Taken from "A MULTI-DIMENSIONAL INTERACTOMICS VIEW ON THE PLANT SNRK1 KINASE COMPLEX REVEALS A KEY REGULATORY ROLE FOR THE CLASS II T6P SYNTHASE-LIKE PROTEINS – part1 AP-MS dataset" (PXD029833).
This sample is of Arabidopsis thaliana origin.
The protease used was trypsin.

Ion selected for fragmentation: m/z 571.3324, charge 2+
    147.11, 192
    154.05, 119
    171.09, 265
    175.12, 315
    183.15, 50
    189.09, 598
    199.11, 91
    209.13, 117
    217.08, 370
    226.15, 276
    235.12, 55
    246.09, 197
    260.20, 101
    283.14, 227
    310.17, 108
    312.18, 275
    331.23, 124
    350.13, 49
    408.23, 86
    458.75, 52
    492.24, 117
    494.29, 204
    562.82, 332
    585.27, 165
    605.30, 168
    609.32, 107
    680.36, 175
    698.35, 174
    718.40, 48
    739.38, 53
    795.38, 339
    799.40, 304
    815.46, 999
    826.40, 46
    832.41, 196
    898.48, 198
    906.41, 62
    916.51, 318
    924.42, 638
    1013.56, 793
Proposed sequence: KPTPLLTTDR (prob. 0.99)
Mods: none | Matched intensity: 51% | Backbone bonds with an ion: 6 of 9 | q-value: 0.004 | Order not fixed by the main ion series: T7-D9
Assignments: 815.46 (y7+); 1013.56 (y9+); 189.09 (TD-CO internal); 217.08 (TD internal); 562.82 (precursor-NH3++); 916.51 (y8+); 175.12 (y1+); 226.15 (b2+); 209.13 (b2-NH3+); 492.24 (y4+); 310.17 (b3-NH3+); 199.11 (PT internal); 408.23 (y7++); 458.75 (y8++); 718.40 (y6+)